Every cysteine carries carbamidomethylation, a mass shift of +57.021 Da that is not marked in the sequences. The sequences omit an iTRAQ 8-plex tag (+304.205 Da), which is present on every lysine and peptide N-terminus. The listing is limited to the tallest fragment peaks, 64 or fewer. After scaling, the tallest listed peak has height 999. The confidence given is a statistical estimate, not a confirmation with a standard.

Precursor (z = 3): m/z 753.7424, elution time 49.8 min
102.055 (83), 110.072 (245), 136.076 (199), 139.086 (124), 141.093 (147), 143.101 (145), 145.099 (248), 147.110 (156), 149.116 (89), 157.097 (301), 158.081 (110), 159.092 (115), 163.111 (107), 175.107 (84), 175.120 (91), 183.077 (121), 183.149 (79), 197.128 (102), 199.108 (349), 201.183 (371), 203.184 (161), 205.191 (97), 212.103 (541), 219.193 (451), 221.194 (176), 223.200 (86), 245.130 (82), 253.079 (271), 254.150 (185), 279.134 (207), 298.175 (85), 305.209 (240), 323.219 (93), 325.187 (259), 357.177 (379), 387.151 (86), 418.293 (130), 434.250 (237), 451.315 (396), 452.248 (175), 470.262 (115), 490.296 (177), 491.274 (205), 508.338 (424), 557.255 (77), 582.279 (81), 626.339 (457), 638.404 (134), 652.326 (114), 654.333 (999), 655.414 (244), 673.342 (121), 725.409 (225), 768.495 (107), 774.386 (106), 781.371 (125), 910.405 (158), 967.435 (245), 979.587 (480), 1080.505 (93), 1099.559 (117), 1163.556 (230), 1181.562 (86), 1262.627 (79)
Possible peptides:
1. M[+15.9949]AEEEGLTVPNLFGK, probability 0.99
PTMs: oxidation on M1 | Formula: C86[13C]14H163N23[15N]2O31S | Calculated mass: 2258.2078 Da | Error: -1.1 ppm | Bond coverage: 12 of 14 | Neutral mass: 2258.205 Da | Residues the ladder does not order: A2-E3, P10-N11
Peaks accounted for: 979.587 [y6+], 508.338 [y2+], 451.315 [y1+], 325.187 [internal PNL], 967.435 [b6+], 655.414 [y3+], 1163.556 [b8-H2O+], 490.296 [y6++], 452.248 [b1+], 910.405 [b5+], 781.371 [b4+], 652.326 [b3+], 768.495 [y4+], 1080.505 [b7+], 1181.562 [b8+], 298.175 [internal TVP], 102.055 [imm E], 1262.627 [b9-H2O+]

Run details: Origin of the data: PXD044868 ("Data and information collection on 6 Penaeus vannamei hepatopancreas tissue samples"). The sample originates from Penaeus vannamei. Conditions of this sample: material: hepatopancreas; treatment: white spot syndrome virus infection; time: 12 h post infection. Peptides were produced with trypsin as the protease. Analysis was carried out on Q Exactive HF.